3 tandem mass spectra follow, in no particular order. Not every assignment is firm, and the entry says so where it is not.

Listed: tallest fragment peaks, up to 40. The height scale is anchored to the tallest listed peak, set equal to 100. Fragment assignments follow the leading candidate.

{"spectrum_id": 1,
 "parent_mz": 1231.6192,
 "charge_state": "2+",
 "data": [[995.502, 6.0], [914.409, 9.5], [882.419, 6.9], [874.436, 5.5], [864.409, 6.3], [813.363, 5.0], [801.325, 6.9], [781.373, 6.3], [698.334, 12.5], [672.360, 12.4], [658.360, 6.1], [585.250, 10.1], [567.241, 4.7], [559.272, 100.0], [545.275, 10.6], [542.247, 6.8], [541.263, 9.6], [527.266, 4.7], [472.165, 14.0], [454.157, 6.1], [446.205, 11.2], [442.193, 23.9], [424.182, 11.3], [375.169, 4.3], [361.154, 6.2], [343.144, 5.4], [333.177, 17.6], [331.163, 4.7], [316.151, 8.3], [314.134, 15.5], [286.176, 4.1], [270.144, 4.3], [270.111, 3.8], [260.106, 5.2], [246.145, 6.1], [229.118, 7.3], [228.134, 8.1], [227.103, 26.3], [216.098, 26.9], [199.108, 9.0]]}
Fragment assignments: -
Likeliest peptide: none found
Precursor neutral mass: 2461.224 Da

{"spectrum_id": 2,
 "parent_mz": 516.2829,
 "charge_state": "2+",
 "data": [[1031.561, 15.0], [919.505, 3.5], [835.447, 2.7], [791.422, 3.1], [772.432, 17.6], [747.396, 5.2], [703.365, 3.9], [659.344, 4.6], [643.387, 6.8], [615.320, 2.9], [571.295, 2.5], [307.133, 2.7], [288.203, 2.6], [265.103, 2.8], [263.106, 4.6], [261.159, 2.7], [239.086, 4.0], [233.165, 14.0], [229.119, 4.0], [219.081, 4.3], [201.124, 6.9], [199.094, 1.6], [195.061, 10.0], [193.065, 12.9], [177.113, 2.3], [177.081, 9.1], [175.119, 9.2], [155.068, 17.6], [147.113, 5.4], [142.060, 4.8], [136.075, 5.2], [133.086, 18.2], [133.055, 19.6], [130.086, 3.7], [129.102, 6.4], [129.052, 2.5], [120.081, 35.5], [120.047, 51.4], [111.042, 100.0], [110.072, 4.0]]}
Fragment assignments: -
Likeliest peptide: unassigned
Precursor neutral mass: 1030.551 Da

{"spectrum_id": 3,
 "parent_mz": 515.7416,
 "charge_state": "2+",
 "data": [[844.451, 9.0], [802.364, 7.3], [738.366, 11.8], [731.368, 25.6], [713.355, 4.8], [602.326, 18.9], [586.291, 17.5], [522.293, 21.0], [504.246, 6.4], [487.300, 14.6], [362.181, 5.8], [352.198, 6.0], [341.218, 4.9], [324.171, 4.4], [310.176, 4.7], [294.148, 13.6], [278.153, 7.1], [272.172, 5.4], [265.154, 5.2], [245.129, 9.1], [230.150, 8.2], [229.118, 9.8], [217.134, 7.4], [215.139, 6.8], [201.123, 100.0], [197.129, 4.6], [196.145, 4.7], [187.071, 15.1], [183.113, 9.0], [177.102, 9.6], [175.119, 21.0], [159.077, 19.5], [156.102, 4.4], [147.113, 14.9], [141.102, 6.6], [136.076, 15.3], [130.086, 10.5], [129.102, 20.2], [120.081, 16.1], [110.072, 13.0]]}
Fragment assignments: -
Likeliest peptide: no reliable match
Precursor neutral mass: 1029.469 Da

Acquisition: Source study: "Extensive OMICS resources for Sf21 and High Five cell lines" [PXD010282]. Species in the dataset: Spodoptera frugiperda and Trichoplusia ni. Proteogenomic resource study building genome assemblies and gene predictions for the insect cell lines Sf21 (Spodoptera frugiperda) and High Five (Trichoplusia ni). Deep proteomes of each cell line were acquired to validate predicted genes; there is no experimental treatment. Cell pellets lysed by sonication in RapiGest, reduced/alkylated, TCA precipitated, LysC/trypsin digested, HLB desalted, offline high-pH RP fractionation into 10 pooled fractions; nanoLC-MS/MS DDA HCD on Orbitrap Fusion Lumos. Digest: trypsin. The software merged each recognised isotope cluster into one peak at charge 1.